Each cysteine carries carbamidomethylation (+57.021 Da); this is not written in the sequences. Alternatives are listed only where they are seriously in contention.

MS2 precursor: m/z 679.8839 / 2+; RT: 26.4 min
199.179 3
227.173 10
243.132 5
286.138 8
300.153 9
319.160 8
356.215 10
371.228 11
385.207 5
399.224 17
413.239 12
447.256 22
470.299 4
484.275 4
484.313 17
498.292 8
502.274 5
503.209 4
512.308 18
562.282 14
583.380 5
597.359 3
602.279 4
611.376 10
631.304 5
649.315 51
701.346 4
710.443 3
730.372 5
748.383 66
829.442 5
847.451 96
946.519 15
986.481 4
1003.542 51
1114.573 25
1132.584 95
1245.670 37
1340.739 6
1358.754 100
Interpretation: ILEGVVVSDKGDK - very high, 99%
Mods: none
Molecular formula: C59H103N15O21
Precursor error: +5.8 ppm
Matched intensity: 93%
From protein: Small ribosomal subunit protein uS17 (rpsQ, B8H4E3)
Protein positions: 5-17
Neutral mass: 1357.753 Da
Residues whose order the peaks leave open: G11-K13
Peak assignments: 199.179 [a2], 227.173 [b2], 243.132 [int(LE)], 286.138 [int(EGV)], 300.153 [int(LEG)], 319.160 [y3], 356.215 [b3], 385.207 [int(EGVV)], 399.224 [int(LEGV)], 413.239 [b4], 447.256 [y4], 484.313 [a5], 502.274 [y10++], 512.308 [b5], 562.282 [y5], 583.380 [a6], 611.376 [b6], 631.304 [y6-H2O], 649.315 [y6], 710.443 [b7], 730.372 [y7-H2O], 748.383 [y7], 829.442 [y8-H2O], 847.451 [y8], 946.519 [y9], 1003.542 [y10], 1114.573 [y11-H2O], 1132.584 [y11], 1245.670 [y12], 1358.754 [p]

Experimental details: The sample derives from Caulobacter vibrioides NA1000. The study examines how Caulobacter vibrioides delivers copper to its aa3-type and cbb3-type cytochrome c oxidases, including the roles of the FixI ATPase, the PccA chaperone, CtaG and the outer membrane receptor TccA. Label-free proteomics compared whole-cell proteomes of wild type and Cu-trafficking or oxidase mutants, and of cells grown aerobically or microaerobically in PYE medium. Experimental condition: strain: NA1000; material: whole cells. Proteins were digested with trypsin. Which instrument? timsTOF Pro.